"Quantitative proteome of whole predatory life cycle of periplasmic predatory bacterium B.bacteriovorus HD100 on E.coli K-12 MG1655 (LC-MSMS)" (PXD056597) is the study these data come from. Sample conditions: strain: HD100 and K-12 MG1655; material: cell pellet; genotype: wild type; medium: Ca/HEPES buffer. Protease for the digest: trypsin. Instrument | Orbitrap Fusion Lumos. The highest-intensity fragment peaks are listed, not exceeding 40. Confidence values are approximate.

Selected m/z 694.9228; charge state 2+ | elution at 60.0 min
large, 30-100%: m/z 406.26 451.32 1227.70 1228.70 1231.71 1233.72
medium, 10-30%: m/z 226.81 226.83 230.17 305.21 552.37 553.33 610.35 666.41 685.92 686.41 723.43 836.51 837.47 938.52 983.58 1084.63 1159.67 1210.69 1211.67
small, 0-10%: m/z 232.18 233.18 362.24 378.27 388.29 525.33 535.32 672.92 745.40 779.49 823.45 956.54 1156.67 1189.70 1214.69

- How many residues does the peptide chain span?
  Residue count: 7.

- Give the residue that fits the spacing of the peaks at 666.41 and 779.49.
  The residue mass of leucine or isoleucine (L/I) is 113.08, which matches the gap of 113.08.

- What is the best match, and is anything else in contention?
  (tmtpro)-TFGLNTK(tmtpro) [high]

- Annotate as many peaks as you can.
  y1 451.32
y2 552.37
y3 666.41
y4 779.49
y5 836.51
y6 983.58
b1 406.26
b2 553.33
b3 610.35
b4 723.43
b5 837.47
b6 938.52
b2-H2O 535.32
a1 378.27
a2 525.33
prec-H2O^2+ 685.92
prec-NH3^2+ 686.41
cleaved tag 305.21

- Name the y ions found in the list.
  y1, y2, y3, y4, y5 and y6.

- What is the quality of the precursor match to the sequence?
  -0.7 ppm, based on a calculated m/z of 694.9233.

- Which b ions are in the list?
  b1, b2, b3, b4, b5 and b6.